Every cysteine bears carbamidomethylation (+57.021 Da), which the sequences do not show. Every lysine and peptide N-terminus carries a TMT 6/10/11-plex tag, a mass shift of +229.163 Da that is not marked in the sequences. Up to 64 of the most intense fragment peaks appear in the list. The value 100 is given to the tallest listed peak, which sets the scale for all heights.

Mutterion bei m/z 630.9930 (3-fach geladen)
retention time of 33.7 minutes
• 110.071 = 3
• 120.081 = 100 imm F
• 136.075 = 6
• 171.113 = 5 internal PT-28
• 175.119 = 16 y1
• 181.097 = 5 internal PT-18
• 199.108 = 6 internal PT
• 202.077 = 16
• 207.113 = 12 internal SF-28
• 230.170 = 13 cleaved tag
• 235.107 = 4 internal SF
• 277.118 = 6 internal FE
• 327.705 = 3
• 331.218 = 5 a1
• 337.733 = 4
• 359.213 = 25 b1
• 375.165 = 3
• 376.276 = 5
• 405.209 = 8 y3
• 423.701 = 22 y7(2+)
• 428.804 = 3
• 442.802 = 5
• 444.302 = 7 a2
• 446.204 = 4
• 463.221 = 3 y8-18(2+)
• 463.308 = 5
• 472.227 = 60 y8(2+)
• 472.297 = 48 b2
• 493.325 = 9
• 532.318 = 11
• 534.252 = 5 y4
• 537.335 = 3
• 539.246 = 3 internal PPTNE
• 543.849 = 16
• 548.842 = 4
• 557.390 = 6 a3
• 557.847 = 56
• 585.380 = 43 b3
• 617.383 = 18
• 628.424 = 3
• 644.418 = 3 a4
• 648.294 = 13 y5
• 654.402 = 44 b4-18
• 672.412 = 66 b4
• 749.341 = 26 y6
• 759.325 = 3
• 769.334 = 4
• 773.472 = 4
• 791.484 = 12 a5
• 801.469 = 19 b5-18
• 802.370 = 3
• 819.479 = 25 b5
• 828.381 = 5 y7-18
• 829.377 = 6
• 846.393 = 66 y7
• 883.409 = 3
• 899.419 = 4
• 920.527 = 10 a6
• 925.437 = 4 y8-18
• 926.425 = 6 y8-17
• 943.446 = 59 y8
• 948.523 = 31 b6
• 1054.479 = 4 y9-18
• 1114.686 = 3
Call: ELISFEPPTNETER (0.99)
Mods: only the fixed ones; Elemental formula: C80[13C]4H132N19[15N]O29; Matched intensity: 80%; Bond coverage: 12 of 13; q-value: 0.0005; Protein: Amino acid adenylation domain-containing protein (EG352_15500, A0AAD1DWC7); Observed mass: 1889.957 Da; Residues the ladder does not order: T12-E13

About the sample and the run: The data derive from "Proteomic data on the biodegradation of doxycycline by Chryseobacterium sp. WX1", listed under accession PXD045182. This one is from Chryseobacterium sp. P567. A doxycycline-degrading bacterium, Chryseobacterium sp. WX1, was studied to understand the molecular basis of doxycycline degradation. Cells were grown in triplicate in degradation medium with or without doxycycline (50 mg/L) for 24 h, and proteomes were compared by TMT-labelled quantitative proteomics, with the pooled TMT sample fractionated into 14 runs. Conditions of this sample: strain: WX1; material: cells; time: 24 h; medium: doxycycline degradation medium. The proteins had been digested by trypsin. Instrument: Orbitrap Exploris 480, HCD.